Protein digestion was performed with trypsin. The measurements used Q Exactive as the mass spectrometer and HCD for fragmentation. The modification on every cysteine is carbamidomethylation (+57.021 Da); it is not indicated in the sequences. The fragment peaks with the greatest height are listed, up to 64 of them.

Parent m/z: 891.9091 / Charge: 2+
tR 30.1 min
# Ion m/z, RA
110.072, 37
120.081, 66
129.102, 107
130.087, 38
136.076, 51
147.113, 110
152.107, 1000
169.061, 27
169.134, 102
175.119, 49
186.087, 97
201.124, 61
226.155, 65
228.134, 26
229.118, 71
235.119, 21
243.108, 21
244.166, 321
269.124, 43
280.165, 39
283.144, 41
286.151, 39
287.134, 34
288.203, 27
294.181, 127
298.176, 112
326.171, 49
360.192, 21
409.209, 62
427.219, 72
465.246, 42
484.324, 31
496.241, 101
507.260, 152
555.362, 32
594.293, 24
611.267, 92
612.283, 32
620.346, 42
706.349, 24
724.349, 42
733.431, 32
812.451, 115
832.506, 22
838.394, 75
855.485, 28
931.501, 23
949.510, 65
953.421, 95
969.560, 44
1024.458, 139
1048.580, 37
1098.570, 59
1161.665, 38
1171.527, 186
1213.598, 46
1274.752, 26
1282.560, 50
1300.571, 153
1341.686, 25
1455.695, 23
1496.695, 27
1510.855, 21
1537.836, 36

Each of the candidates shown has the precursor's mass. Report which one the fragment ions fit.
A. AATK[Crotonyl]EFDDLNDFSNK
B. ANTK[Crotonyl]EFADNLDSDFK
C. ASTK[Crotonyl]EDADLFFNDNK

B - ANTK[Crotonyl]EFADNLDSDFK.

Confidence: 90%
Assigned peaks:
y1: 147.113
y2: 294.181
y3: 409.209
y4: 496.241
y5: 611.267
y6: 724.349
y7: 838.394
y8: 953.421
y9: 1024.458
y10: 1171.527
y11: 1300.571
y12: 1496.695
b2: 186.087
b3: 287.134
y1-H2O: 129.102
y1-NH3: 130.087
y11-H2O: 1282.560
b2-NH3: 169.061
b3-H2O: 269.124
b4-H2O: 465.246
b5-H2O: 594.293
int. TK[Crotonyl]E: 427.219
immonium F: 120.081